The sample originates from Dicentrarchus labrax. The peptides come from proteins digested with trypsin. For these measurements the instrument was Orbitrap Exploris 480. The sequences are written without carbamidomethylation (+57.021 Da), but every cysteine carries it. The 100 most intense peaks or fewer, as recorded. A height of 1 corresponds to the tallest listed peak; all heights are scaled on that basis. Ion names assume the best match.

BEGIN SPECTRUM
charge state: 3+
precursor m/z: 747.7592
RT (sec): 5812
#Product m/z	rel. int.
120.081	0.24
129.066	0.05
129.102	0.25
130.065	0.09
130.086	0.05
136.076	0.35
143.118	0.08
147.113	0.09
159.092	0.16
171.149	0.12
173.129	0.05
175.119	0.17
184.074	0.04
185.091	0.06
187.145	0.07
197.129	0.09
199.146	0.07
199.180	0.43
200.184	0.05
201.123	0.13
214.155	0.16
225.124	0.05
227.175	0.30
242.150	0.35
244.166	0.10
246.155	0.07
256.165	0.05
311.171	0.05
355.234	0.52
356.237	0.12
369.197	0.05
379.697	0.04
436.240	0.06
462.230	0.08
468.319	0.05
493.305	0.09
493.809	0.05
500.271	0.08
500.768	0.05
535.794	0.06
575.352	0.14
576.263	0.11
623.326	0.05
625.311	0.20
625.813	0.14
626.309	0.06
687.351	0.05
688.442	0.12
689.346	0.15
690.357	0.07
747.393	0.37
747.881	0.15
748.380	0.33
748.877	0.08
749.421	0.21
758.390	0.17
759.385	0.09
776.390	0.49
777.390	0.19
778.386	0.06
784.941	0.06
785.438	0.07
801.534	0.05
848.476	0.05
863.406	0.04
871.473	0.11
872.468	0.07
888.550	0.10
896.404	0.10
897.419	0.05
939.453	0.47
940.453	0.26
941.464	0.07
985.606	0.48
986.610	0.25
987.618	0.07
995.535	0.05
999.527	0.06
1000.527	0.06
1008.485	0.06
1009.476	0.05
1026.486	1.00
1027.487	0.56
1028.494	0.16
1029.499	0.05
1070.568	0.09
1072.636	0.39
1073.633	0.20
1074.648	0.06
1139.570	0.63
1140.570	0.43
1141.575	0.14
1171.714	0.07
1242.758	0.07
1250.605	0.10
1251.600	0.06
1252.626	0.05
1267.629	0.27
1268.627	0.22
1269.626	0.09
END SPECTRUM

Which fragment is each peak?
y1 +R at 175.119 | y5 at 575.352 | y6 +I at 688.442 | y7 +L at 801.534 | y8 +S at 888.550 | y9 +P at 985.606 | y9^2 at 493.305 | y10 +S at 1072.636 | y11 +V at 1171.714 | y12 +A at 1242.758 | b2 +VV at 199.146 | b3 +G at 256.165 | b4 +V at 355.234 | b7 +M[Oxidation]GQ at 687.351 | b8 +A at 758.390 | b9 +I at 871.473 | b10 +Q at 999.527 | b11 +A at 1070.568 | a2 at 171.149 | b4 13C at 356.237 | y9^2 13C at 493.809 | y9 13C at 986.610 | y9 13C2 at 987.618 | b10 13C at 1000.527 | y10 13C at 1073.633

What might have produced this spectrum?
VVGVM[Oxidation]GQAIQAVSPSLISSILR
Estimated confidence: 99%
Looks chimeric with: ILQLSYSLNSEAR/2 at m/z 747.40, with b2 at 227.175 | y2 at 246.155 | y4 at 462.230 | b4 at 468.319 | y7 at 776.390 | y8 at 939.453 | y9 at 1026.486 | y10 at 1139.570 | y11 at 1267.629